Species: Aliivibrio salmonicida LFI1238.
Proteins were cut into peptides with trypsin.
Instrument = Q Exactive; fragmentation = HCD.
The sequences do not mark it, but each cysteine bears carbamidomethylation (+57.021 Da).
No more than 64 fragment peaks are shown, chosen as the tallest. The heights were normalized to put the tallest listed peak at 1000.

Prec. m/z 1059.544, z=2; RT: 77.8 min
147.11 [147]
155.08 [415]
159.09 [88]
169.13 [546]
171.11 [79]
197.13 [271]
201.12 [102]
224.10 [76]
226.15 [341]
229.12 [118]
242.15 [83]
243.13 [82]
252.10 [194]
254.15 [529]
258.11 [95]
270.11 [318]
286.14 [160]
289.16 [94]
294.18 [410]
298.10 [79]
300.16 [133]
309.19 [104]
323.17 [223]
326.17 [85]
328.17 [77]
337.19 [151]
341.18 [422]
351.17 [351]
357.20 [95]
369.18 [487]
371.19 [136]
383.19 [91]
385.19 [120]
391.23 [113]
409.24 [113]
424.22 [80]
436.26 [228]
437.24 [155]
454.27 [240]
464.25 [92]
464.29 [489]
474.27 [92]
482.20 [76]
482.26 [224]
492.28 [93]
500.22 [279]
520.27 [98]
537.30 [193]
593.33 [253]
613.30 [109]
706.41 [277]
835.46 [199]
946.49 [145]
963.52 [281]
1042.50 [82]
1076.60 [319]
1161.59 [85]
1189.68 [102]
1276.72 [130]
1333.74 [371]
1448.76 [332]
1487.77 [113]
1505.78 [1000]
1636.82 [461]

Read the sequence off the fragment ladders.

Since the precursor at m/z 1059.544 has charge 2+, its neutral mass is 2117.073 Da.

Here is the y series, read from the C-terminus and starting from water plus a proton (19.018):
y1 147.11: +128.09 = K
y2 294.18: +147.07 = F
y4 464.29: +170.11 = a gap that may be A + V, or G + L/I (this step gives no order)
y5 593.33: +129.04 = E
y6 706.41: +113.08 = L/I
y7 835.46: +129.05 = E
y8 963.52: +128.06 = Q
y9 1076.60: +113.08 = L/I
y10 1189.68: +113.08 = L/I
y11 1276.72: +87.04 = S
y12 1333.74: +57.02 = G
y13 1448.76: +115.02 = a gap consistent with D
y14 1505.78: +57.02 = G
y15 1636.82: +131.04 = M
Difference between MH+ and the last y ion: 481.26 = an unassigned stretch

Take a proton (1.007) as the start and read the b series from the N-terminus:
b2 229.12: +228.11 = a gap that may be D + L/I, or E + V, or M + P (this step gives no order)
b3 286.14: +57.02 = G
b4 383.19: +97.05 = P
b5 482.26: +99.07 = V
b6 613.30: +131.04 = M

Result: [228.11]GPVMG[115.02]GSLLQELE[170.11]FK, incomplete where a mass is shown. Mass does not tell L from I, so L stands for either.

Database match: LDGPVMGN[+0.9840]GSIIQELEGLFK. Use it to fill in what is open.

228.11: LD, 228.111 by calculation
115.02: N[+0.9840], 115.027 by calculation
170.11: GL, 170.106 by calculation
Peptide mass: 2117.071 Da (calculated).

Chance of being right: 0.99
Ions assigned: y14 = 1505.78; int. PV-28 = 169.13; int. GPV = 254.15; y4 = 464.29; int. DGPV = 369.18; y15 = 1636.82; int. GP = 155.08; y2 = 294.18; y12 = 1333.74; y13 = 1448.76; y9 = 1076.60; int. DGP = 270.11; y8 = 963.52; int. PVMGN[+0.9840] = 500.22; y6 = 706.41; int. PV = 197.13; y5 = 593.33; a5 = 454.27; b5 = 482.26; y7 = 835.46; b3 = 286.14; y1 = 147.11; y8-17 = 946.49; int. IQE = 371.19; int. LEG = 300.16; y11 = 1276.72; int. GPVM = 385.19; b2 = 229.12; y14-18 = 1487.77; b6 = 613.30; y10 = 1189.68; a2 = 201.12; int. QE = 258.11; b5-18 = 464.25; b4 = 383.19; int. IQ = 242.15; int. EL = 243.13; int. GL = 171.11; int. PVM = 328.17